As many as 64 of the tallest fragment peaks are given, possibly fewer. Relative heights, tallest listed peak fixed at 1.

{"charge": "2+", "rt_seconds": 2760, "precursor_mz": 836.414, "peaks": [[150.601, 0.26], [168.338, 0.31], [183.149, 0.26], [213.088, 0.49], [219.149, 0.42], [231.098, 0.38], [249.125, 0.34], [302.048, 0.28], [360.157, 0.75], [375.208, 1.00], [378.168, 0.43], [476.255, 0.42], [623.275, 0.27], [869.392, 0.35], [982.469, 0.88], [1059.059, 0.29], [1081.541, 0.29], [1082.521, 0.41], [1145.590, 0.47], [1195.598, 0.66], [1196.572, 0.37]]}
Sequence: ETFVNVIDMFTPMK (confidence 0.99)
Monoisotopic mass: 1670.8048 Da; Matched intensity: 68%; Order not fixed by the main ion series: E1-T2, D8-F10, P12-K14
Annotation:
b2-H2O	213.088
b2	231.098
TF internal	249.125
b3-H2O	360.157
y3	375.208
b3	378.168
y4	476.255
y7	869.392
y8	982.469
y9	1081.541
y10	1195.598
b10	1196.572

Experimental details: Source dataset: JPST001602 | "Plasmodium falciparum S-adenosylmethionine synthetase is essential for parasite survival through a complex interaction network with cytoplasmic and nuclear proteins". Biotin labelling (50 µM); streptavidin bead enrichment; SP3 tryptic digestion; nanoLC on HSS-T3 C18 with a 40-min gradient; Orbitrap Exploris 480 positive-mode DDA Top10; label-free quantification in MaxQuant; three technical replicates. The protease here was trypsin. The experiment used HCD for fragmentation.